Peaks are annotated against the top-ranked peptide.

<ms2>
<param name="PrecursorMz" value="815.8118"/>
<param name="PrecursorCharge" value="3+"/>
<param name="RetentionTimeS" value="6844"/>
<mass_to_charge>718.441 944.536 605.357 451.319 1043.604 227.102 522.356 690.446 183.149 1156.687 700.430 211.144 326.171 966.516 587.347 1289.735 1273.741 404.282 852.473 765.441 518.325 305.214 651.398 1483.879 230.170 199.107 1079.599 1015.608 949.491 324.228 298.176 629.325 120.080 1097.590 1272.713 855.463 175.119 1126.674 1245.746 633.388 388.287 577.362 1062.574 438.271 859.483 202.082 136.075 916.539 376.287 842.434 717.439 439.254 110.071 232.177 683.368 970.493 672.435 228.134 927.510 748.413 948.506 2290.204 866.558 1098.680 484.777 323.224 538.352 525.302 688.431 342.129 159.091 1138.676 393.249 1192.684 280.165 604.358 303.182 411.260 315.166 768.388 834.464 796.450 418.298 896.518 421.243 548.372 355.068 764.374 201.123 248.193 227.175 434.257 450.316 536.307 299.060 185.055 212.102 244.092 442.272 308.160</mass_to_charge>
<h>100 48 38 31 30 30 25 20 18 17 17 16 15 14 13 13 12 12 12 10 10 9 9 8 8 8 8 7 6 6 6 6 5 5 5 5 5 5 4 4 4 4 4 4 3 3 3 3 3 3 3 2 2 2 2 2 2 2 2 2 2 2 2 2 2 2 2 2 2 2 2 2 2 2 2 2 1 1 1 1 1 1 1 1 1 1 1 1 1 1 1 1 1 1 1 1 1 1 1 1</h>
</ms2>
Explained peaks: 183.149 [internal-LP-CO] | 199.107 [internal-PE-CO] | 201.123 [internal-SL] | 202.082 [internal-NS] | 211.144 [internal-LP] | 227.102 [internal-PE] | 227.175 [internal-IL] | 228.134 [internal-LN] | 244.092 [internal-NE] | 280.165 [internal-SLP-H2O] | 298.176 [internal-SLP] | 305.214 [cleaved tag] | 308.160 [internal-PEV-H2O] | 315.166 [internal-NSL] | 324.228 [internal-LPI] | 326.171 [internal-PEV] | 376.287 [a1] | 404.282 [b1] | 438.271 [internal-PILN] | 439.254 [internal-LPEV] | 451.319 [y1] | 518.325 [b2] | 522.356 [y2] | 525.302 [internal-PILNS] | 536.307 [internal-PEVLP] | 577.362 [a3] | 587.347 [b3-H2O] | 605.357 [b3] | 633.388 [y3-H2O] | 651.398 [y3] | 690.446 [a4] | 700.430 [b4-H2O] | 718.441 [b4] | 748.413 [y4-NH3] | 765.441 [y4] | 834.464 [y5-H2O] | 852.473 [y5] | 916.539 [a6] | 927.510 [b6-NH3] | 944.536 [b6] | 948.506 [y6-H2O] | 949.491 [y6-NH3] | 966.516 [y6] | 1015.608 [a7] | 1043.604 [b7] | 1062.574 [y7-NH3] | 1079.599 [y7] | 1138.676 [b8-H2O] | 1156.687 [b8] | 1192.684 [y8] | 1272.713 [y9-NH3] | 1289.735 [y9] | 1483.879 [y11-H2O]
Call: [+304.2071]-VNSLPEVLPILNSNEAK[+304.2071] (confidence 99%)
Modified residues: a TMTpro tag on the N-terminus and a TMTpro tag on K17
Elemental formula: C97[13C]14H187N23[15N]4O33
Calculated mass: 2444.4136 Da
Explained intensity: 83%
Bonds covered: 15 of 16
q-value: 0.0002
Neutral mass: 2444.414 Da
Order taken from the database: P5-E6

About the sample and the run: The sample was obtained from Mus musculus. Experimental condition: material: chondrocytes; extract: total protein (unenriched); fraction: 01. Digestion of the proteins employed trypsin. MS/MS acquired on Orbitrap Fusion Lumos.